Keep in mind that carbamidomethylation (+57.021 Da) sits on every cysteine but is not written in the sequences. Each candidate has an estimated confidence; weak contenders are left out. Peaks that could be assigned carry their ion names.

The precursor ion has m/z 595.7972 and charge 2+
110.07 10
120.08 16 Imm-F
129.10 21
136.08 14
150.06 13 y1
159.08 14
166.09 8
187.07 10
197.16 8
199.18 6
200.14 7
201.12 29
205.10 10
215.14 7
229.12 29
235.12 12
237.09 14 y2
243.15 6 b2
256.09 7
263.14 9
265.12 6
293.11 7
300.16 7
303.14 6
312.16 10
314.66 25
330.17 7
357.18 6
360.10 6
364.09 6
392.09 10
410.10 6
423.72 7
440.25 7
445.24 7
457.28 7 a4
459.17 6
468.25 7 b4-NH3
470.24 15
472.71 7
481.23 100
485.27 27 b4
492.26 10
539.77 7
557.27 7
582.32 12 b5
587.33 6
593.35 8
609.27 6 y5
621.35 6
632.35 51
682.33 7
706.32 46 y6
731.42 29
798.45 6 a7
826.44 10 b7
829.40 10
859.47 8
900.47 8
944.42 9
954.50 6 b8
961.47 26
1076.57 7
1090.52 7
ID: KNEIPPFQSM, probability 0.99
PTMs: none; Molecular formula: C53H83N13O16S; Calculated mass: 1189.5801 Da; Share of listed intensity explained: 21%; Cleavages seen: 6 of 9; Species: Caenorhabditis elegans; Neutral mass: 1189.580 Da; Stretches of unproven order: K1-N2, E3-I4, P6-F7

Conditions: Sample: Caenorhabditis elegans. Conditions of this sample: strain: syp-4::ha(ie29); gfp::cosa-1(meIs8); genotype: HA-tagged SYP-4, GFP-tagged COSA-1; material: meiotic nuclei from germline; time: young adult (48 hours after L1); medium: peptone-enriched nematode growth medium with E. coli OP50; treatment: bait: anti-HA antibody (SYP-4::HA); extract: anti-HA immunoprecipitation, in-gel digestion. Protease: chymotrypsin.